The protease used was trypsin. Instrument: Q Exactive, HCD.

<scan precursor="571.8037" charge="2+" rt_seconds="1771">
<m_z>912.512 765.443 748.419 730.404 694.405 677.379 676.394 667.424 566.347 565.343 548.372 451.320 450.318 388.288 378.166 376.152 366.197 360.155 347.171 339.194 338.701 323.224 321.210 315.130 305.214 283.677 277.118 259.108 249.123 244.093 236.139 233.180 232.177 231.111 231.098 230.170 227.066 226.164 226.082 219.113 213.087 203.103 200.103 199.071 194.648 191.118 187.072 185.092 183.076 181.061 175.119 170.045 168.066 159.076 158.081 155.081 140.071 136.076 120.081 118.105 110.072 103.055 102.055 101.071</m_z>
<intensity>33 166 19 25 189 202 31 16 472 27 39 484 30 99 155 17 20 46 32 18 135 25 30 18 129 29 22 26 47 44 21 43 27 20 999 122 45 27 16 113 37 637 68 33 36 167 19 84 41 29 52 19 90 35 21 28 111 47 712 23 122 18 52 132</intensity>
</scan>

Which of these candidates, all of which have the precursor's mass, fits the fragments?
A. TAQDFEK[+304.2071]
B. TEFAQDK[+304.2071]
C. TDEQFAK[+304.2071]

B, that is, TEFAQDK[+304.2071]. Matched b and y ions by option: 1 for A, 7 for B and 1 for C.

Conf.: 99%
Fragment annotation:
m/z 231.098: b2
m/z 120.081: imm F
m/z 203.103: a2
m/z 451.320: y1
m/z 566.347: y2
m/z 677.379: y3-NH3
m/z 694.405: y3
m/z 191.118: internal-FA-CO
m/z 765.443: y4
m/z 378.166: b3
m/z 101.071: imm Q
m/z 305.214: intact tag
m/z 219.113: internal-FA
m/z 200.103: internal-AQ
m/z 102.055: imm E
m/z 249.123: internal-EF-CO
m/z 360.155: b3-H2O
m/z 244.093: internal-QD
m/z 213.087: b2-H2O
m/z 912.512: y5
m/z 347.171: internal-FAQ
m/z 676.394: y3-H2O
m/z 259.108: internal-EF-H2O
m/z 277.118: internal-EF
m/z 748.419: y4-NH3
m/z 315.130: internal-AQD